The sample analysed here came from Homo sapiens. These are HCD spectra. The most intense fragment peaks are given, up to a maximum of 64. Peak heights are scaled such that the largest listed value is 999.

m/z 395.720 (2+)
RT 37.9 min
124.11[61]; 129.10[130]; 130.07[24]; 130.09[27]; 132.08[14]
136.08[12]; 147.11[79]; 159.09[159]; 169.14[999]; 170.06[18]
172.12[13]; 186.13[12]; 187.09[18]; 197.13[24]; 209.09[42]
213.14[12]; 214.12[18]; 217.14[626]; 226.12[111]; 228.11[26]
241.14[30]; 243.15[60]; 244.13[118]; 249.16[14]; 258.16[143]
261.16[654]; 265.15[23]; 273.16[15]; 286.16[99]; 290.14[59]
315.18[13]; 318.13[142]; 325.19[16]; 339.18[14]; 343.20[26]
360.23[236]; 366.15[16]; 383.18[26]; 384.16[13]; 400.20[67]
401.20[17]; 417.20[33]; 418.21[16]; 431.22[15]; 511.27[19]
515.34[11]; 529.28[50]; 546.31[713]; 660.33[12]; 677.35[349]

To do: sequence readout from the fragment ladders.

Precursor neutral mass is 789.425 Da (m/z 395.720, charge state 2+).

Here is the y series, read from the C-terminus and starting from water plus a proton (19.018):
y1 147.11: +128.09 = K
y2 261.16: +114.05 = N
y3 360.23: +99.07 = V
y4 546.31: +186.08 = W
y5 677.35: +131.04 = M
Last y -> MH+ (whole peptide): 113.08 = L/I

Assigned peptide LMWVNK, theoretical mass 789.421 Da. These steps cannot tell L from I.

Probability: 99%
Fragment matches: y1+ = 147.11 | y2+ = 261.16 | y3+ = 360.23 | y4+ = 546.31 | y5+ = 677.35 | y5++ = 339.18 | b3+ = 431.22 | y1-H2O+ = 129.10 | y1-NH3+ = 130.09 | y2-H2O+ = 243.15 | y2-NH3+ = 244.13 | y3-NH3+ = 343.20 | y4-NH3+ = 529.28 | y4-NH3++ = 265.15 | a2+ = 217.14 | int VN = 214.12 | int WV-CO = 258.16 | int WV = 286.16 | int MW-CO = 290.14 | int MW = 318.13 | int WVN = 400.20 | int MWV = 417.20 | immonium W = 159.09